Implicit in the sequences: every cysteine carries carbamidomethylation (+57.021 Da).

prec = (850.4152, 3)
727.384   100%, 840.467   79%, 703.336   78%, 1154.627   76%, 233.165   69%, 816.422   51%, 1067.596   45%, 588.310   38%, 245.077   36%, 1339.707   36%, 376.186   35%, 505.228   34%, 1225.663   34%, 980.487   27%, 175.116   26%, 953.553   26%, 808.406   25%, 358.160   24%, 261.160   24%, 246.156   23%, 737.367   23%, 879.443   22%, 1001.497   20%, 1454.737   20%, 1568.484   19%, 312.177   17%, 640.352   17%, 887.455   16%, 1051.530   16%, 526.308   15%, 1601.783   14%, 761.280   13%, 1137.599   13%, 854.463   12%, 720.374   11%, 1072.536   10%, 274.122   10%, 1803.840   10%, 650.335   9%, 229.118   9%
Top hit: FLDEIQDSFDNASNLLSNTLHR
Probability correct: 0.99
Molecular formula: C110H169N31O39
Theoretical neutral mass: 2548.2194 Da
Backbone bonds with an ion: 15 of 21
Measured neutral mass: 2548.224 Da
Order taken from the database: F1-L2, I5-F9, T19-L20
Explained peaks: 175.12 = y1+, 312.18 = y2+, 526.31 = y4+, 640.35 = y5+, 727.38 = y6+, 840.47 = y7+, 953.55 = y8+, 1067.60 = y9+, 1154.63 = y10+, 1225.66 = y11+, 1339.71 = y12+, 1454.74 = y13+, 261.16 = b2+, 376.19 = b3+, 505.23 = b4+, 1137.60 = y10-NH3+, 233.17 = a2+, 229.12 = int(LD), 245.08 = int(DE), 358.16 = int(LDE)
Further peaks fit a co-eluting peptide: LCYVALDFEQEMATAASSSSLEK (3+), giving 274.12 = b2+, 650.34 = y6+, 720.37 = b6+, 737.37 = y7+, 808.41 = y8+, 879.44 = y9+, 980.49 = y10+, 1051.53 = y11+

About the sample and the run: organism=Schistosoma mansoni. The sample was digested using trypsin.